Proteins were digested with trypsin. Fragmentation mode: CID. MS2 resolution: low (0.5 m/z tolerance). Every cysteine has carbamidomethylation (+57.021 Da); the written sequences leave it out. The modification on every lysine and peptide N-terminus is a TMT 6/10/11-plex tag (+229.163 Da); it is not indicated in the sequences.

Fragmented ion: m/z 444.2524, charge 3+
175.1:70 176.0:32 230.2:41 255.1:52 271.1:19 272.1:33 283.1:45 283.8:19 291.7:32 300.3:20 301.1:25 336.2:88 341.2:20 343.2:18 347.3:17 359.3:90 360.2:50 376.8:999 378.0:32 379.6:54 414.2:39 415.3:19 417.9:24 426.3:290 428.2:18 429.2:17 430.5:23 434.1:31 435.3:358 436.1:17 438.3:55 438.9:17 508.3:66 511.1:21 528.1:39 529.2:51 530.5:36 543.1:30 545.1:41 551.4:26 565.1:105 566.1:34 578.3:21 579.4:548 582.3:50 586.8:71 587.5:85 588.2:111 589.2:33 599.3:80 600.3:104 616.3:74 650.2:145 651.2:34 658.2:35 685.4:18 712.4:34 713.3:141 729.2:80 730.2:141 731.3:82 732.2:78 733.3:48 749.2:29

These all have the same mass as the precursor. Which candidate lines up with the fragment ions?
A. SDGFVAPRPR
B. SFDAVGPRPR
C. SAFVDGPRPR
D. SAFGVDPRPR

Candidate B. Counting the matched b and y ions gives 5 for A, 13 for B, 8 for C and 5 for D.

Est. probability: 99%
Peak labels:
- 175.1: y1
- 272.1: y2
- 291.7: y5^2
- 376.8: y7^2
- 551.4: a3
- 582.3: y5
- 650.2: b4
- 651.2: b4 isotope